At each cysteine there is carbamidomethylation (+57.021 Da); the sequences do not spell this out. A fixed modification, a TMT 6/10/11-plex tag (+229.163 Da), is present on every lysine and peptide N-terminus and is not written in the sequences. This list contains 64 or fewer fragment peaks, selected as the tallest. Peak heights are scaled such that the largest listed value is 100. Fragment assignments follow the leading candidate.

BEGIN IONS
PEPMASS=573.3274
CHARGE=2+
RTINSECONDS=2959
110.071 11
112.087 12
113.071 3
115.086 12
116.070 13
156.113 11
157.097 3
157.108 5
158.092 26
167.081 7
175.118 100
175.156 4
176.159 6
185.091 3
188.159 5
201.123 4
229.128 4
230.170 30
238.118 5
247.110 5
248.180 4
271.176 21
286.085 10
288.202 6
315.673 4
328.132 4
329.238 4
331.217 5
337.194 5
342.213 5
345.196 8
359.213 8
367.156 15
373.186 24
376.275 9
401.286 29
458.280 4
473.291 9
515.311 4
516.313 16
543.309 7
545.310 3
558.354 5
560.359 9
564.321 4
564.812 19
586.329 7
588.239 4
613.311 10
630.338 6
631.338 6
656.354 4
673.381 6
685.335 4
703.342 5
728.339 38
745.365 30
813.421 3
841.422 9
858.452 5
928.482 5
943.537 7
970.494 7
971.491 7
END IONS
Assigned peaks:
imm R-NH3 112.087
y1-H2O+ 157.108
y1-NH3+ 158.092
y1+ 175.118
tag ion 230.170
y2-NH3+ 271.176
y2+ 288.202
a1+ 331.217
b1+ 359.213
b4++ 373.186
y3+ 401.286
b2+ 515.311
y4+ 516.313
p-H2O++ 564.321
p-NH3++ 564.812
b3-NH3+ 613.311
b3+ 630.338
y5+ 631.338
b4-NH3+ 728.339
b4+ 745.365
b5-NH3+ 841.422
b5+ 858.452
Candidates, best first:
- ERDDILR, 99%
PTMs: only the fixed ones | Formula: C45[13C]4H85N14[15N]O16 | Explained intensity: 61% | Cleavages seen: 6 of 6 | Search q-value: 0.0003 | Protein: Vinculin (VCL, P18206) | Protein positions: 427-433 | Residues the ladder does not order: none

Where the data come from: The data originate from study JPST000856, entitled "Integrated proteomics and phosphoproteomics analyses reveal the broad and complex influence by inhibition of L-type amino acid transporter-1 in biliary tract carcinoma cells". Species: Homo sapiens. The sample: strain: KKU-100; material: biliary tract cancer cells; extract: whole proteome. Enzyme: trypsin. Data acquired on Q Exactive.